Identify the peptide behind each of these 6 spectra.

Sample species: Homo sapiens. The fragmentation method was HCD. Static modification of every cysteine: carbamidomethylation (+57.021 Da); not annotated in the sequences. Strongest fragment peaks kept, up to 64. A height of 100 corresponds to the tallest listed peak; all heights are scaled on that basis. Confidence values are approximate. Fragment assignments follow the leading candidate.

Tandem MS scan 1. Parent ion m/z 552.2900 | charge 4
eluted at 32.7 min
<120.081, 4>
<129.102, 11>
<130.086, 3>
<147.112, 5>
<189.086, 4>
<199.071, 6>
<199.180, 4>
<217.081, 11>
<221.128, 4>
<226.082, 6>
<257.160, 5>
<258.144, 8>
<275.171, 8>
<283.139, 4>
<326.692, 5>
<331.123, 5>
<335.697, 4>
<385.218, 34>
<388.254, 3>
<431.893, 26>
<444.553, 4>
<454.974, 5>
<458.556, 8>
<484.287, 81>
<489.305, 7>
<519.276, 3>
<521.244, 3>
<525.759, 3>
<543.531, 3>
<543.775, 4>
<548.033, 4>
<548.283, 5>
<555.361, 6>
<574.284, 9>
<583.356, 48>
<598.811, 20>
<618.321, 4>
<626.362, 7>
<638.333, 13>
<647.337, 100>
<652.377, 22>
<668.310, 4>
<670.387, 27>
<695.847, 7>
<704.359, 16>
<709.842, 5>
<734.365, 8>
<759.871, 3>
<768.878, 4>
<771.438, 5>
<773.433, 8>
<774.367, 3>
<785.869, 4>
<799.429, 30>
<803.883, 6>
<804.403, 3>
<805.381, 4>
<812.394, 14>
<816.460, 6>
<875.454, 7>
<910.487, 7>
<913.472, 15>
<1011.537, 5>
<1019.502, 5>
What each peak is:
immonium F 120.081
y1-H2O 129.102
y1-NH3 130.086
y1 147.112
int. SE-CO 189.086
int. SE-H2O 199.071
int. SE 217.081
y2-H2O 257.160
y2-NH3 258.144
y2 275.171
int. PGQ 283.139
b6-H2O^2+ 326.692
int. SEN 331.123
b6^2+ 335.697
b3 385.218
y3 388.254
y11^3+ 431.893
b4 484.287
y4 489.305
int. PGQTH 521.244
b10-NH3^2+ 525.759
prec-NH3^4+ 548.033
prec-NH3^4+ iso1 548.283
a5 555.361
b5 583.356
y10^2+ 598.811
y5 626.362
y11-H2O^2+ 638.333
y11^2+ 647.337
b6-H2O 652.377
int. PGQTHF 668.310
b6 670.387
y12-NH3^2+ 695.847
y12^2+ 704.359
y13-H2O^2+ 759.871
y13^2+ 768.878
a7 771.438
y6 773.433
b7 799.429
y14-NH3^2+ 803.883
y14^2+ 812.394
y7 910.487
b8 913.472
y8 1011.537
Proposed peptide: RIDVVSENPGQTHFHTIQK
Confidence: 99%

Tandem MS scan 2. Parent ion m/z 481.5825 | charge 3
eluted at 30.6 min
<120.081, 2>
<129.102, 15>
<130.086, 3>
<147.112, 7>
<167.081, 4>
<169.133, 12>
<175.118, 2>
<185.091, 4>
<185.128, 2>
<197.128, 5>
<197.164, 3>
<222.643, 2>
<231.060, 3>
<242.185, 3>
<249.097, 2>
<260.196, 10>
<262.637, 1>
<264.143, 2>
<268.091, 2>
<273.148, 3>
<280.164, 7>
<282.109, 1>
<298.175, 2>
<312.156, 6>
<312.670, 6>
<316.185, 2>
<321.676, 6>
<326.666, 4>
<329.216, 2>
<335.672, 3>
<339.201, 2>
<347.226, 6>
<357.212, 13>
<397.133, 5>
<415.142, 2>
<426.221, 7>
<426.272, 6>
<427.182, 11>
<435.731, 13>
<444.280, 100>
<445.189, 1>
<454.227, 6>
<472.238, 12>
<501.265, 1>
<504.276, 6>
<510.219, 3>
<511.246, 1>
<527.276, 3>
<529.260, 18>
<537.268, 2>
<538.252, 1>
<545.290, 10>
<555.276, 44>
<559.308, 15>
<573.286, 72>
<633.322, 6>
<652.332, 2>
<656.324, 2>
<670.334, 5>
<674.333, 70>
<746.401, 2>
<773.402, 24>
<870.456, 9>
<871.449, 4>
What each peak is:
y1-H2O 129.102
y1-NH3 130.086
y1 147.112
int. PS-H2O 167.081
int. PV-CO 169.133
int. PS 185.091
int. PV 197.128
y4^2+ 222.643
int. DD 231.060
b2 242.185
y2 260.196
int. TPV-H2O 280.164
int. TPV 298.175
int. PVD 312.156
b6-H2O^2+ 326.666
a3 329.216
b6^2+ 335.672
b3-H2O 339.201
y3 347.226
b3 357.212
int. DDPS 415.142
y4-H2O 426.272
int. PVDD 427.182
y8^2+ 435.731
y4 444.280
int. IDDT 445.189
b4-H2O 454.227
b4 472.238
a5 545.290
b5-H2O 555.276
y5 559.308
b5 573.286
b6-H2O 652.332
y6-H2O 656.324
b6 670.334
y6 674.333
y7 773.402
y8 870.456
Proposed peptide: KIDDTPVDDPSLK
Confidence: 99%

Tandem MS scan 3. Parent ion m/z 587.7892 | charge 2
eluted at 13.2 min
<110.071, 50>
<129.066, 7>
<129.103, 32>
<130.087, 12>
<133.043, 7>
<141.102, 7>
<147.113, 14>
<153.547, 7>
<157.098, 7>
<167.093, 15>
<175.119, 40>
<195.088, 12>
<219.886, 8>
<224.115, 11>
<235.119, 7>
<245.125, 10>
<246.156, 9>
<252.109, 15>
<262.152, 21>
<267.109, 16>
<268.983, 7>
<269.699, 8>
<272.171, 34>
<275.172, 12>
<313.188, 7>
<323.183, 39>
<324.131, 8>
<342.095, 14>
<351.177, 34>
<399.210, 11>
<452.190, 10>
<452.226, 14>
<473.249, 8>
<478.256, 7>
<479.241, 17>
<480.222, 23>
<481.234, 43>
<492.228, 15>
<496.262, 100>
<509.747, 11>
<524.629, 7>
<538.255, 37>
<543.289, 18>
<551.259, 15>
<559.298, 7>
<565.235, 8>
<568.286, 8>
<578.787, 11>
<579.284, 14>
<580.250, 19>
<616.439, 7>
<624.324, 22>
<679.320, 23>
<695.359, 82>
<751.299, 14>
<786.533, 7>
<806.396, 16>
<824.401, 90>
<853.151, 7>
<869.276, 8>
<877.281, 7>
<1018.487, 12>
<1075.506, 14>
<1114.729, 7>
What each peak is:
immonium H 110.071
a2 129.103
b2 157.098
int. GH-CO 167.093
y1 175.119
int. GH 195.088
int. PH 235.119
y2-NH3 245.125
int. GGH 252.109
y2 262.152
int. HE 267.109
a4 323.183
int. GHE 324.131
b4 351.177
y3 399.210
a5 452.226
y4-H2O 478.256
y4-NH3 479.241
b5 480.222
y8^2+ 481.234
b10-NH3^2+ 492.228
y4 496.262
y9^2+ 509.747
y10^2+ 538.255
b6 551.259
prec-H2O^2+ 578.787
prec-NH3^2+ 579.284
y5 624.324
b7 679.320
y6 695.359
y7-H2O 806.396
y7 824.401
y9 1018.487
y10 1075.506
Proposed peptide: VGGHEAQPHSR
Confidence: 99%

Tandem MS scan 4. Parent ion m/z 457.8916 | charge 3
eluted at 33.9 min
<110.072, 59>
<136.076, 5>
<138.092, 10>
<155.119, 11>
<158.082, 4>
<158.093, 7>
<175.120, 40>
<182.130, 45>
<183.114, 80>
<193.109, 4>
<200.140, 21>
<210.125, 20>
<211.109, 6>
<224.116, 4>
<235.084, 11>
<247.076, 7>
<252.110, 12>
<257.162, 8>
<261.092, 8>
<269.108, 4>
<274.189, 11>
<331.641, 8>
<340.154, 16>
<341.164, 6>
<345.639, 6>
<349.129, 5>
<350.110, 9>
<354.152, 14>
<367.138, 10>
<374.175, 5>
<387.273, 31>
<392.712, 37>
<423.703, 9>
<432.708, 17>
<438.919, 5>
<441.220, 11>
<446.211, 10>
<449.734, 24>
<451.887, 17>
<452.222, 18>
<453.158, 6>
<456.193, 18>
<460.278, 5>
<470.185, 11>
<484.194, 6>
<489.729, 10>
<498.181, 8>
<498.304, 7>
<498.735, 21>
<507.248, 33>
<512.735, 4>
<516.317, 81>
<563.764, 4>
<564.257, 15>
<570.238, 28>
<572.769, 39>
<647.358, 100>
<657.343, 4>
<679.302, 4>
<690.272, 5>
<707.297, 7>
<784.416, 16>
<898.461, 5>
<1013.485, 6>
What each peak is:
immonium H 110.072
y1-NH3 158.093
y1 175.120
a2 200.140
b2-H2O 210.125
b2-NH3 211.109
int. NH-CO 224.116
int. MD 247.076
int. NH 252.110
y2-NH3 257.162
int. ME 261.092
int. HM 269.108
y2 274.189
b3-H2O 341.164
b6-H2O^2+ 354.152
int. DNH 367.138
int. MEL 374.175
y3 387.273
y6^2+ 392.712
y7-NH3^2+ 441.220
y7^2+ 449.734
prec-H2O^3+ 451.887
prec-H2O^3+ iso1 452.222
b4-H2O 456.193
b8-H2O^2+ 484.194
int. MDNH 498.181
y4-H2O 498.304
y8-NH3^2+ 498.735
y8^2+ 507.248
y4 516.317
y9-H2O^2+ 563.764
y9-NH3^2+ 564.257
b5-H2O 570.238
y9^2+ 572.769
y5 647.358
b6-H2O 707.297
y6 784.416
y7 898.461
y8 1013.485
Proposed peptide: QVMDNHMELVR
Confidence: 99%

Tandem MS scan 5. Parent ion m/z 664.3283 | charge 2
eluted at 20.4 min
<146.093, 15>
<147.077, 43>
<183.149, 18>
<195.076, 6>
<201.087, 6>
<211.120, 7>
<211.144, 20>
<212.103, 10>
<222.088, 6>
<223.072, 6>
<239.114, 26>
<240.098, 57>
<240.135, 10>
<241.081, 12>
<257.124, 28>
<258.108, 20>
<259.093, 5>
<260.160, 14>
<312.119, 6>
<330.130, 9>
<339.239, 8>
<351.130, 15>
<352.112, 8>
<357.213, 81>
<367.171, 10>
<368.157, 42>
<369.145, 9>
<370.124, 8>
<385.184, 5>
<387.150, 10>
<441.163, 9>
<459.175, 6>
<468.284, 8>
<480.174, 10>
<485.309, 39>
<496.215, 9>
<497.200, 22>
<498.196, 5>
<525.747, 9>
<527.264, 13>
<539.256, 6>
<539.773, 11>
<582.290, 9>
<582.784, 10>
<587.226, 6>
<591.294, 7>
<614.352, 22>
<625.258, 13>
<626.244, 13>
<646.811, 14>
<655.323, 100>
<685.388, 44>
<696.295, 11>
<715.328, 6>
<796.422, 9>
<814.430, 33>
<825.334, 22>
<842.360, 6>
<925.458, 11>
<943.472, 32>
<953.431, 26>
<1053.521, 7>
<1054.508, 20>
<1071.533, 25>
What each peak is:
y1 147.077
int. PL-CO 183.149
int. EA 201.087
int. PL 211.144
b2-H2O 239.114
b2-NH3 240.098
int. EE-H2O 241.081
b2 257.124
int. QE 258.108
int. EE 259.093
y2 260.160
int. EEA-H2O 312.119
int. EEA 330.130
int. KPL 339.239
y3 357.213
b3-H2O 367.171
b3-NH3 368.157
b3 385.184
int. QEE 387.150
int. EEAE 459.175
y4-NH3 468.284
y4 485.309
b4-H2O 496.215
b4-NH3 497.200
b9-H2O^2+ 525.747
y9-H2O^2+ 527.264
b10-H2O^2+ 582.290
b10-NH3^2+ 582.784
b10^2+ 591.294
y5 614.352
b5-H2O 625.258
b5-NH3 626.244
prec-H2O^2+ 655.323
y6 685.388
b6-H2O 696.295
y7-H2O 796.422
y7 814.430
b7-H2O 825.334
y8-H2O 925.458
y8 943.472
b8-H2O 953.431
y9-H2O 1053.521
y9-NH3 1054.508
y9 1071.533
Proposed peptide: QQQEEAEKPLQ
Confidence: 99%

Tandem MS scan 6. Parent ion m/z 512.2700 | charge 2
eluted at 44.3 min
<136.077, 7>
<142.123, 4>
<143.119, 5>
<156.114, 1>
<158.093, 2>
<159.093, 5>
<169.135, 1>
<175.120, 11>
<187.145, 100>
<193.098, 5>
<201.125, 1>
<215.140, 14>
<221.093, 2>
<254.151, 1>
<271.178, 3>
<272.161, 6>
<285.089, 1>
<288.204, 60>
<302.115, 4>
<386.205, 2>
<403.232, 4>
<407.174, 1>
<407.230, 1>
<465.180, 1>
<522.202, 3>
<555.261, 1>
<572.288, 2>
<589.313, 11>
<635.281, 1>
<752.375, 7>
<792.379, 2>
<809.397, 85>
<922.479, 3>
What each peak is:
immonium Y 136.077
y1-NH3 158.093
immonium W 159.093
y1 175.120
a2 187.145
int. GY-CO 193.098
b2 215.140
int. GY 221.093
b3-H2O 254.151
y2-NH3 271.178
b3 272.161
y2 288.204
int. WN(deam) 302.115
y3-NH3 386.205
y3 403.232
int. GYW 407.174
int. YWN(deam) 465.180
int. GYWN(deam) 522.202
y4-NH3 572.288
y4 589.313
y5 752.375
y6 809.397
y7 922.479
Proposed peptide: TLGYWN(deam)IR
Confidence: 99%